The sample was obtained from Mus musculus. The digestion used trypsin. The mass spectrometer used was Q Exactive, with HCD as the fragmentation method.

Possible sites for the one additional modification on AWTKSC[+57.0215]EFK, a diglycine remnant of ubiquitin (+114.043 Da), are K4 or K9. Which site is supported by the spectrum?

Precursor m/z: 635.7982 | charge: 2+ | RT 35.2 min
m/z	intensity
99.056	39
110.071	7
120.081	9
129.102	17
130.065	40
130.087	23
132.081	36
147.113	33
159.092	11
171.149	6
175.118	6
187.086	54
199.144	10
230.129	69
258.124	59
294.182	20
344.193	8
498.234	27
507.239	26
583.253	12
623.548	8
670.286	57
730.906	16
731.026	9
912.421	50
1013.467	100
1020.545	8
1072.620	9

Fits K4, not K9: y1 at 147.113, y2 at 294.182 and y5 at 670.286. Modification site K4, peptide AWTK[+114.0429]SC[+57.0215]EFK.

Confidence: 99%
Peaks accounted for: 1013.467 (y7) | 230.129 (a2) | 258.124 (b2) | 670.286 (y5) | 912.421 (y6) | 147.113 (y1) | 498.234 (y7-H2O(2+)) | 507.239 (y7(2+)) | 130.087 (y1-NH3) | 294.182 (y2) | 129.102 (y1-H2O) | 583.253 (y4) | 159.092 (imm W) | 120.081 (imm F) | 344.193 (int TK[+114.0429])